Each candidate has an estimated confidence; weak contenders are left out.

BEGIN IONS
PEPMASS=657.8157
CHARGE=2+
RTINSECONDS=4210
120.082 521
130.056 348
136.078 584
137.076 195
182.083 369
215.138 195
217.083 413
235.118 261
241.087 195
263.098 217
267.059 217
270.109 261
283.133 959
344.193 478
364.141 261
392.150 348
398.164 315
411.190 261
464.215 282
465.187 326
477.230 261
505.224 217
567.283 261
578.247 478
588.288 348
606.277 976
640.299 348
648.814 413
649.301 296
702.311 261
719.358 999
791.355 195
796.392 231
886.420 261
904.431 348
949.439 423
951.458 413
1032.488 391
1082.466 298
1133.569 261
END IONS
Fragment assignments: b6 (719.358); b5 (606.277); y2 (283.133); imm(Y) (136.078); imm(F) (120.082); b3-H2O (344.193); y5-H2O (578.247); precursor-H2O++ (648.814); b9 (1032.488); y1 (182.083); b8 (904.431); y9-H2O (1082.466); precursor-NH3++ (649.301); y4-H2O (464.215); y3 (411.190); b4 (477.230); b8-H2O (886.420); b10 (1133.569); internal FDEI (505.224); b2 (215.138)
Rank 1: LTFDEINAQTY (confidence 99%)
Mods: none; Monoisotopic mass: 1313.6139 Da; Share of listed intensity explained: 60%; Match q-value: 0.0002; Neutral mass: 1313.617 Da; Cleavage: one end was not made by the enzyme; Residues the ladder does not order: L1-T2, F3-D4, N7-A8

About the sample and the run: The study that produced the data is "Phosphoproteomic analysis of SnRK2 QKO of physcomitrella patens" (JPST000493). The sample: organism: Physcomitrella patens. The enzyme used for digestion was trypsin. Instrument used: TripleTOF 5600.